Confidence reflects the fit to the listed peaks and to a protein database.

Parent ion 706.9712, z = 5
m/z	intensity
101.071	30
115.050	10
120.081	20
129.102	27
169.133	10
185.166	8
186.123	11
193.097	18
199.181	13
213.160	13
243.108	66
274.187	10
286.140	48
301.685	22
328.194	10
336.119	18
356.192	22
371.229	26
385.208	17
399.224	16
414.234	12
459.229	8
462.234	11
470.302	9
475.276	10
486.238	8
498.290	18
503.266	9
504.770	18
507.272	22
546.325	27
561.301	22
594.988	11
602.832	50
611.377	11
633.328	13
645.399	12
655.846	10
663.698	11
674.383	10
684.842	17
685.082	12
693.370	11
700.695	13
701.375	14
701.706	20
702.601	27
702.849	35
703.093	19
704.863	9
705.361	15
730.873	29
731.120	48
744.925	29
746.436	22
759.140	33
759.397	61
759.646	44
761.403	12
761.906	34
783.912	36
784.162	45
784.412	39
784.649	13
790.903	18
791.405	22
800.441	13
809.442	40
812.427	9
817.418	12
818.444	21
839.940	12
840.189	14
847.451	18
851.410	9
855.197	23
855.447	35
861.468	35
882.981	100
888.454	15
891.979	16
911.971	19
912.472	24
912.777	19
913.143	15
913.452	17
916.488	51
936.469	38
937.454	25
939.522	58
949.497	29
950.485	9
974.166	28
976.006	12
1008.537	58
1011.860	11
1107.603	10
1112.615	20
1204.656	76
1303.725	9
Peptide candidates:
  LGDIVLIAGKGHENYQELSTGRIDFSDAKEVR (confidence 90%)
Chemical formula: C154H248N44O51; Cleavages seen: 13 of 31; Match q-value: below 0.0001; Protein: UDP-N-acetylmuramoyl-L-alanyl-D-glutamate--2,6-diaminopimelate ligase (murE, B2UPL3); Taxon: Akkermansia muciniphila; Neutral mass: 3529.820 Da; Residues the ladder does not order: L1-D3, G9-E13, Y15-Q16, S19-D27, A28-E30, V31-R32
Matched peaks: 274.187 (y2); 301.685 (y5++); 790.903 (y14++); 847.451 (y15++); 911.971 (y16++); 705.361 (y18+++); 912.777 (y24+++); 936.469 (y25+++); 974.166 (y26+++); 1011.860 (y27+++); 286.140 (b3); 399.224 (b4); 498.290 (b5); 611.377 (b6); 1303.725 (b13); 976.006 (b18++); 371.229 (a4); 101.071 (immonium Q); 120.081 (immonium F); 791.405 (y14++ isotope); 912.472 (y16++ isotope)

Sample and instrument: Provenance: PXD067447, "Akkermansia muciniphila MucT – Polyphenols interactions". The sample material stems from Akkermansia muciniphila ATCC BAA-835. The sample: strain: MucT (ATCC BAA-835); material: cells; medium: basal medium; treatment: vehicle control; time: 21 h. The digest was prepared with trypsin. For these measurements the instrument was Orbitrap Exploris 480 and fragmentation was done by HCD.